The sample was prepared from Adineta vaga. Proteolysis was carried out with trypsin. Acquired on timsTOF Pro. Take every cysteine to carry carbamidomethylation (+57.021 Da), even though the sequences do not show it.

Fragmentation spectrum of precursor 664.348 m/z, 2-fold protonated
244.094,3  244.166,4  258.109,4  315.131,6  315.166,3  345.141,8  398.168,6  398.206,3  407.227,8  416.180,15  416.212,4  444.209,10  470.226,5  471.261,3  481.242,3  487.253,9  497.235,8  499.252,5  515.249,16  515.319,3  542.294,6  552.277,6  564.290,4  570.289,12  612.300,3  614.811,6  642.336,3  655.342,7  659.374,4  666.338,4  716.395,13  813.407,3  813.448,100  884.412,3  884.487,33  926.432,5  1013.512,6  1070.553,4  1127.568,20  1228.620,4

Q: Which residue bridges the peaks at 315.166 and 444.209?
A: Observed difference: 129.043. Matching residue: glutamate (E). Residue mass: 129.043.

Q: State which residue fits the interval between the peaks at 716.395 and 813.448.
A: Taking the difference yields 97.053, in agreement with proline (P), residue mass 97.053.

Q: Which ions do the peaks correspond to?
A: internal GGE at 244.094; y2 at 244.166; internal GEA at 258.109; internal GGEA at 315.131; b4 at 315.166; internal TGGE at 345.141; y9^2 at 407.227; a5 at 416.212; b5 at 444.209; a6 at 487.253; b6-H2O at 497.235; internal PGGSSL at 499.252; b6 at 515.249; y5 at 515.319; y13^2 at 564.290; b7 at 612.300; y14^2 at 614.811; precursor-H2O^2 at 655.342; y7 at 659.374; y8 at 716.395; y9 at 813.448; y10 at 884.487; y12 at 1070.553; y13 at 1127.568; y14 at 1228.620

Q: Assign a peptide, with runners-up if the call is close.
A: VTGGEAPGGSSLAPK (99%)

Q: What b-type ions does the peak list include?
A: b4, b5, b6 and b7.